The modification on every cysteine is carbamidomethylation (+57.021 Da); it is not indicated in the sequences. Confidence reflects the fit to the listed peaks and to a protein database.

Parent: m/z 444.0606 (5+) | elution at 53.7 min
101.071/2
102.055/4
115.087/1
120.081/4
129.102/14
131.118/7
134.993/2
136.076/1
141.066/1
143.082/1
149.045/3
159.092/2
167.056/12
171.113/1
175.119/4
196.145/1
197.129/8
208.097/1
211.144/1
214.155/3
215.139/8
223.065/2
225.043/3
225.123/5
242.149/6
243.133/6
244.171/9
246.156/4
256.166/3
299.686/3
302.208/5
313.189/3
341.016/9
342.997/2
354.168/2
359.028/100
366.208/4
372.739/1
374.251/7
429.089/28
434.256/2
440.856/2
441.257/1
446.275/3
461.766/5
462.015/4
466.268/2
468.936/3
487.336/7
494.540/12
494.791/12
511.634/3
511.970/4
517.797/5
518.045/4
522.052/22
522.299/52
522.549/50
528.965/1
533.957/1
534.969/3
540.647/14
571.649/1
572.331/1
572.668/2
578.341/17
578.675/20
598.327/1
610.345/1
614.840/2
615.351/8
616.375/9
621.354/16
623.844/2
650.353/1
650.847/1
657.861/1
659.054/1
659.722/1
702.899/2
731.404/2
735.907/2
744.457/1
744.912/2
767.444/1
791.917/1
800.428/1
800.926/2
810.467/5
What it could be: {"LQLELSKVREEFKELKAR": "confident, 99%"}
PTMs: none; Elemental formula: C99H170N28O29; Theoretical neutral mass: 2215.2689 Da; Error: -1.0 ppm; Share of listed intensity explained: 26%; Protein's organism: Homo sapiens; Residues whose order the peaks leave open: L1-Q2, V8-E11
Labelled peaks: 175.12 is y_1, 246.16 is y_2, 374.25 is y_3, 487.34 is y_4, 244.17 is y_4++, 616.38 is y_5, 372.74 is y_6++, 446.28 is y_7++, 702.90 is y_11++, 468.94 is y_11+++, 511.63 is y_12+++, 810.47 is y_13++, 540.65 is y_13+++, 578.34 is y_14+++, 621.35 is y_15+++, 659.05 is y_16+++, 242.15 is b_2, 299.69 is y_5-H2O++, 225.12 is b_2-NH3, 466.27 is b_4-H2O, 214.16 is a_2, 101.07 is immonium Q, 102.06 is immonium E, 120.08 is immonium F, 511.97 is y_12+++ 13C, 578.68 is y_14+++ 13C

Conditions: The sample was taken from Homo sapiens. Experimental condition: run type: fraction series; material: ureter tissue; clinical group: healthy; extract: whole tissue protein extract, OFFGel isoelectric focusing prefractionation, tryptic digest; method: Q Exactive, 120 min reversed-phase gradient, DDA; fraction: OFFGel fraction 6. Proteolytic enzyme: trypsin. Fragment ions were generated by HCD.